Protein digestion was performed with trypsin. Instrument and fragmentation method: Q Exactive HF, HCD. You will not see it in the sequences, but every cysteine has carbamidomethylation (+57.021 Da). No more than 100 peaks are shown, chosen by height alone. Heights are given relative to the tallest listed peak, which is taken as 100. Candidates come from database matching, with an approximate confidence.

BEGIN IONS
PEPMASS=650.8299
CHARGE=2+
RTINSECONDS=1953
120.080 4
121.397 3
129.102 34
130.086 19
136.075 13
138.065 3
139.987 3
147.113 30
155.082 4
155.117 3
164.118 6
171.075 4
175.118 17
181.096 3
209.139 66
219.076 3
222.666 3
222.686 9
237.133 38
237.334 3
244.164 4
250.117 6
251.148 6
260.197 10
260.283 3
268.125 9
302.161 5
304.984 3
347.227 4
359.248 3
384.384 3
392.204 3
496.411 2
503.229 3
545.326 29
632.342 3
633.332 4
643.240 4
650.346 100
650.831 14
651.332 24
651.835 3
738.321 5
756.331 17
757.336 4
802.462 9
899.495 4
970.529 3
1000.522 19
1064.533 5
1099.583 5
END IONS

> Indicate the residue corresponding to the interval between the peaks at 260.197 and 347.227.
The residue mass of serine (S) is 87.032, which matches the gap of 87.030.

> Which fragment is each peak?
y1+ +K	147.113
y2+ +L	260.197
y3+ +S	347.227
y5+ +PT	545.326
y8+ +GSL	802.462
y10+ +M(ox)D	1064.533
b2+ +HV	237.133
b7+	756.331
y1-H2O+	129.102
y1-NH3+	130.086
y10-CH4SO+	1000.522
b7-H2O+	738.321
a2+	209.139
precursor++	650.831
b7+ M+1	757.336

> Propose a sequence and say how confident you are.
HVM(ox)DGSLPTSLK
Assignment confidence: 0.99
Competing matches: none close

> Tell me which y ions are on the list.
y1, y2, y3, y5, y8 and y10.

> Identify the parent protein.
E3 ubiquitin-protein ligase HUWE1 (Huwe1, Q7TMY8), residues 530 to 541.

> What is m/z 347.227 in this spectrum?
Assignment for m/z 347.227: y3+, i.e. the last 3 residues (SLK), charge 1+.

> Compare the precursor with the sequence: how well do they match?
The mass error is -3.1 ppm, as the calculated m/z is 650.8319.